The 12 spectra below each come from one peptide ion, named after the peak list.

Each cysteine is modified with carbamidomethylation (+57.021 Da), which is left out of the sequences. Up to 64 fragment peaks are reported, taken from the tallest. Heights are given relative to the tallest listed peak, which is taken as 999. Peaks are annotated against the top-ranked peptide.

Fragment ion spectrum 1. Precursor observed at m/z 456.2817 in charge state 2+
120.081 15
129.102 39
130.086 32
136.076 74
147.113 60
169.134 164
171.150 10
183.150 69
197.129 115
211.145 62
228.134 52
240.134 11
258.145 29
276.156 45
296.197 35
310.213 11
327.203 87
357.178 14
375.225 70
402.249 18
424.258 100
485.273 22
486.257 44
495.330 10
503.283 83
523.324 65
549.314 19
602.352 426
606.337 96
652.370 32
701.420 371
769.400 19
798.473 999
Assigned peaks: 147.113 -> y1, 276.156 -> y2, 375.225 -> y3, 503.283 -> y4, 602.352 -> y5, 701.420 -> y6, 798.473 -> y7, 211.145 -> b2, 310.213 -> b3, 129.102 -> y1-18, 130.086 -> y1-17, 258.145 -> y2-18, 485.273 -> y4-18, 486.257 -> y4-17, 183.150 -> a2, 169.134 -> internal-PV-28, 197.129 -> internal-PV, 228.134 -> internal-VQ, 296.197 -> internal-PVV, 327.203 -> internal-VVQ, 357.178 -> internal-QVE, 424.258 -> internal-PVVQ, 523.324 -> internal-PVVQV, 652.370 -> internal-PVVQVE
Ranked matches:
1) LPVVQVEK, confident
Modifications: none | Chemical formula: C42H74N10O12 | Precursor mass error: +0.1 ppm | Neutral mass: 910.549 Da

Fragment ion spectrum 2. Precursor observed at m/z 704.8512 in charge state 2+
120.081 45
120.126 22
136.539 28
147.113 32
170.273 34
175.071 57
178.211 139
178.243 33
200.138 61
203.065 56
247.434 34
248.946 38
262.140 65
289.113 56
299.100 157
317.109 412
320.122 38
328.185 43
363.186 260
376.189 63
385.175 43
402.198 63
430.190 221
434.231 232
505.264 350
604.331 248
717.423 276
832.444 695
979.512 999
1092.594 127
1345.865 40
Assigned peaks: 147.113 -> y1, 262.140 -> y2, 363.186 -> y3, 434.231 -> y4, 505.264 -> y5, 604.331 -> y6, 717.423 -> y7, 832.444 -> y8, 979.512 -> y9, 1092.594 -> y10, 203.065 -> b2, 317.109 -> b3, 430.190 -> b4, 299.100 -> b3-18, 175.071 -> a2, 289.113 -> a3, 402.198 -> a4, 328.185 -> internal-DIV, 376.189 -> internal-LFD, 120.081 -> immonium F
Ranked matches:
1) DSNLFDIVAATDK, confident
Modifications: none | Chemical formula: C61H97N15O23 | Precursor mass error: -0.2 ppm | Neutral mass: 1407.688 Da

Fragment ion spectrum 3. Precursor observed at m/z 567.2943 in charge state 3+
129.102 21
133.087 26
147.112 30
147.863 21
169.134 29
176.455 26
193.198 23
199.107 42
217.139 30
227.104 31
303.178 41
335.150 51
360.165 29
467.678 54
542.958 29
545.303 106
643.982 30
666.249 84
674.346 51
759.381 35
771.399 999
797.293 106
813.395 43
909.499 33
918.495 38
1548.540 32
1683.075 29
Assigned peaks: 303.178 -> y2, 545.303 -> y4, 674.346 -> y5, 771.399 -> y6, 217.139 -> a2, 199.107 -> internal-PE-28, 227.104 -> internal-PE
Ranked matches:
1) LMDVSNLGVPEIEQR, probable
Modifications: none | Chemical formula: C72H122N20O25S | Precursor mass error: +0.0 ppm | Neutral mass: 1698.861 Da

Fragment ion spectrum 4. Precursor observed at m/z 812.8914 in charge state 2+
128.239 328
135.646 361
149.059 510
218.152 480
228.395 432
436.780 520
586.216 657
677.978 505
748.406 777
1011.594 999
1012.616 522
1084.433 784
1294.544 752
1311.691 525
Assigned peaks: 218.152 -> y2, 1011.594 -> y10, 1084.433 -> b10, 1294.544 -> b12
Ranked matches:
1) DCSNHPNATSPLLAK, probable
Modifications: only the fixed ones | Chemical formula: C67H109N21O24S | Precursor mass error: +0.5 ppm | Neutral mass: 1623.768 Da

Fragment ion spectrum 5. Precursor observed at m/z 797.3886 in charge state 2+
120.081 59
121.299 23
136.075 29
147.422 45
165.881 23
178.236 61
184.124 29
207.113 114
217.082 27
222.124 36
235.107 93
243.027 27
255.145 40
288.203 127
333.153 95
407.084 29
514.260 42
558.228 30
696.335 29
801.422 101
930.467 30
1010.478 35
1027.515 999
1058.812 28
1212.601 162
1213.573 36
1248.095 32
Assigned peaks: 801.422 -> y7, 930.467 -> y8, 1027.515 -> y9, 514.260 -> y9(2+), 1212.601 -> y11, 235.107 -> b2, 1010.478 -> y9-17, 207.113 -> a2, 333.153 -> internal-FGQ, 120.081 -> immonium F, 136.075 -> immonium Y
Ranked matches:
1) AYFGQPEGNVVERQ, probable
Modifications: none | Chemical formula: C70H104N20O23 | Precursor mass error: +2.7 ppm | Neutral mass: 1592.763 Da

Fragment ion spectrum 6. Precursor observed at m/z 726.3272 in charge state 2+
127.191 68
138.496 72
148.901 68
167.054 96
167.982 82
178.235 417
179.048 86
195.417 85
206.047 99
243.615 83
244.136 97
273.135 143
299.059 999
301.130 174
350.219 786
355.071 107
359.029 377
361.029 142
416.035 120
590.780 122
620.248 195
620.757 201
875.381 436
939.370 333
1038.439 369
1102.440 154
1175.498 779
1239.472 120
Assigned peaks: 939.370 -> y9, 1102.440 -> y10, 1239.472 -> y11, 620.248 -> y11(2+), 350.219 -> b3, 1038.439 -> y10-64, 1175.498 -> y11-64
Ranked matches:
1) IVHYGEGEDSM[Oxidation]AK, probable
Modifications: oxidation on M11 | Chemical formula: C61H94N16O23S | Precursor mass error: +0.0 ppm | Neutral mass: 1450.640 Da

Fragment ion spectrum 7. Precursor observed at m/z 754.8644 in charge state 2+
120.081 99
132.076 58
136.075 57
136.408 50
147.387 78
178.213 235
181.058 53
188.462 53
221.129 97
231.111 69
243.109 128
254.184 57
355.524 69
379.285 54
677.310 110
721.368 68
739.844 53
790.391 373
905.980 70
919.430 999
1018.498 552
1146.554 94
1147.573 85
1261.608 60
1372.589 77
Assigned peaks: 677.310 -> y5, 790.391 -> y6, 919.430 -> y7, 1018.498 -> y8, 1146.554 -> y9, 231.111 -> b2-18, 221.129 -> a2, 243.109 -> internal-NQ, 120.081 -> immonium F
Ranked matches:
1) FTNQVELNEVCR, probable
Modifications: only the fixed ones | Chemical formula: C63H101N19O22S | Precursor mass error: +3.5 ppm | Neutral mass: 1507.714 Da

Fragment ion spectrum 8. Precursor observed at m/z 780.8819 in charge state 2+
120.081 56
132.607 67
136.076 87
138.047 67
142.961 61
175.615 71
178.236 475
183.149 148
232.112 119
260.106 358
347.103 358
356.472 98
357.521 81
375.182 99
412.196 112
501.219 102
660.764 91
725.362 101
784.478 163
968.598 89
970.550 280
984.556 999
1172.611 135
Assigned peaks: 984.556 -> y8, 1172.611 -> y10, 260.106 -> b2, 232.112 -> a2, 347.103 -> internal-CEG, 412.196 -> internal-PWQ, 725.362 -> internal-PWQEAL
Ranked matches:
1) VCEGMPWQEALLK, probable
Modifications: only the fixed ones | Chemical formula: C69H109N17O20S2 | Precursor mass error: +1.0 ppm | Neutral mass: 1559.749 Da

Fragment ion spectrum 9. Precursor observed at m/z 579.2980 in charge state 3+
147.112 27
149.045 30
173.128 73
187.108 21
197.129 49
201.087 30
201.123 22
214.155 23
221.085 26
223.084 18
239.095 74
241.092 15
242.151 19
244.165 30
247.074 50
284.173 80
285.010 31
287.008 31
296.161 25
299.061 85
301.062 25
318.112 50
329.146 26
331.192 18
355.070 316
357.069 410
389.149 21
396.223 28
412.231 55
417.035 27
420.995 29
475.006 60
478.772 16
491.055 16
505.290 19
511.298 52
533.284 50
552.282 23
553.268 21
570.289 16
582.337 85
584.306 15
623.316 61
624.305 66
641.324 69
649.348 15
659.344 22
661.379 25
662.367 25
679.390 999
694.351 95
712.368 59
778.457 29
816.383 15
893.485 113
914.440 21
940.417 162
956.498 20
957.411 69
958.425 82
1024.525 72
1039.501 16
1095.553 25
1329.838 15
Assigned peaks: 147.112 -> y1, 284.173 -> y2, 412.231 -> y3, 511.298 -> y4, 582.337 -> y5, 679.390 -> y6, 778.457 -> y7, 893.485 -> y8, 1024.525 -> y9, 1095.553 -> y10, 242.151 -> b2, 570.289 -> b5, 641.324 -> b6, 712.368 -> b7, 958.425 -> b9, 662.367 -> y6-17, 296.161 -> b3-17, 552.282 -> b5-18, 553.268 -> b5-17, 623.316 -> b6-18, 624.305 -> b6-17, 694.351 -> b7-18, 940.417 -> b9-18, 1039.501 -> b10-18, 214.155 -> a2, 197.129 -> internal-VP, 201.087 -> internal-AE, 247.074 -> internal-MD, 318.112 -> internal-AMD, 329.146 -> internal-AEQ, 389.149 -> internal-AAMD, 396.223 -> internal-PAVQ, 533.284 -> internal-PAVQH
Ranked matches:
1) QLAEQAAMDVPAVQHK, confident
Modifications: none | Chemical formula: C74H122N22O24S | Precursor mass error: -0.1 ppm | Neutral mass: 1734.872 Da

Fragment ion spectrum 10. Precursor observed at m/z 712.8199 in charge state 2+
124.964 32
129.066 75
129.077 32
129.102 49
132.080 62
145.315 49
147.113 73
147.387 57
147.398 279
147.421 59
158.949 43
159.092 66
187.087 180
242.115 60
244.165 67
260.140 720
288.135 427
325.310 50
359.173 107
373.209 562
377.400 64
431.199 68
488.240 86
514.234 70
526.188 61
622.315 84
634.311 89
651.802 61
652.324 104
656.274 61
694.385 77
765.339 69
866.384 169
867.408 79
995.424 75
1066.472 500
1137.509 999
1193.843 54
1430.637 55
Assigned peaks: 147.113 -> y1, 373.209 -> y3, 488.240 -> y4, 765.339 -> y6, 866.384 -> y7, 995.424 -> y8, 1066.472 -> y9, 1137.509 -> y10, 288.135 -> b2, 359.173 -> b3, 129.102 -> y1-18, 260.140 -> a2, 159.092 -> immonium W
Ranked matches:
1) TWAAETNYDPEK, confident
Modifications: none | Chemical formula: C63H89N15O23 | Precursor mass error: -0.2 ppm | Neutral mass: 1423.625 Da

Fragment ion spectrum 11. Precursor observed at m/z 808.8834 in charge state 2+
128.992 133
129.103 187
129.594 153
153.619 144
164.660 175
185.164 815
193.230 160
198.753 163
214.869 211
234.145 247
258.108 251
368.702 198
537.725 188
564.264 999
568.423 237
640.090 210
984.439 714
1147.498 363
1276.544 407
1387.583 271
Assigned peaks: 234.145 -> y2, 564.264 -> y6, 984.439 -> y9, 1147.498 -> y10, 1276.544 -> y11, 129.103 -> y1-18, 1387.583 -> y12-17, 185.164 -> a2, 258.108 -> internal-QE
Ranked matches:
1) LVQEYFSWSGADSK, probable
Modifications: none | Chemical formula: C74H105N17O24 | Precursor mass error: +0.3 ppm | Neutral mass: 1615.752 Da

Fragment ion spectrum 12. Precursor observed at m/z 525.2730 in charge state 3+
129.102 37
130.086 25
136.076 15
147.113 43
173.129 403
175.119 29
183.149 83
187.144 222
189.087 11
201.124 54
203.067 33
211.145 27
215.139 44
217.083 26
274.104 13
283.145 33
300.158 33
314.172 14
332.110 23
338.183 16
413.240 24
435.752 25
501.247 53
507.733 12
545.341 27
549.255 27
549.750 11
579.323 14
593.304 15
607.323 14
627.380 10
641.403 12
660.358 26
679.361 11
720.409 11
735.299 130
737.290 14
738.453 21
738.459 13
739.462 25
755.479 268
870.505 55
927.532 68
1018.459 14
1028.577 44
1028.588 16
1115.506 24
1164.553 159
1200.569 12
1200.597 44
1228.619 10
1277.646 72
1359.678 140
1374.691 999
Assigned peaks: 147.113 -> y1, 545.341 -> y4, 755.479 -> y6, 870.505 -> y7, 435.752 -> y7(2+), 927.532 -> y8, 1028.577 -> y9, 1359.678 -> y12, 215.139 -> b2, 129.102 -> y1-18, 130.086 -> y1-17, 641.403 -> y5-17, 738.453 -> y6-17, 187.144 -> a2, 274.104 -> internal-TGD, 332.110 -> internal-SDE
Ranked matches:
1) TISDETGDPLELRK, confident
Modifications: none | Chemical formula: C66H112N18O26 | Precursor mass error: -1.5 ppm | Neutral mass: 1572.797 Da

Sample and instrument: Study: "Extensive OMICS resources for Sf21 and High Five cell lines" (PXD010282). The study's record names Spodoptera frugiperda and Trichoplusia ni. Protease used: trypsin. Where isotope peaks gave a fragment's charge, it was converted to its singly charged m/z.